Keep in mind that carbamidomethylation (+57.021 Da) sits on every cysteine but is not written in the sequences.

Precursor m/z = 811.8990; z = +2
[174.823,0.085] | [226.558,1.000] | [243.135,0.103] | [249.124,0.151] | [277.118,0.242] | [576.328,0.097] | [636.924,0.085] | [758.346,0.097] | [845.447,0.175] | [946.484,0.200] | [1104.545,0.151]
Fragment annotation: y5 (576.328); y8 (845.447); y9 (946.484); y11 (1104.545); b2 (277.118); a2 (249.124); internal LE (243.135)
Sequences that fit: {"EFLESATGPDNTLTK": "highly likely"}
Precursor mass error: -0.1 ppm
Bonds covered: 5 of 14
Order not fixed by the main ion series: E1-F2, L3-E4, S5-A6, G8-D10, N11-K15

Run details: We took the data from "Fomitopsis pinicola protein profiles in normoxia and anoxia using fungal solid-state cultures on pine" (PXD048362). Material from Fomitopsis pinicola was analysed. Protein cleavage by trypsin. Data acquired on Orbitrap Exploris 480.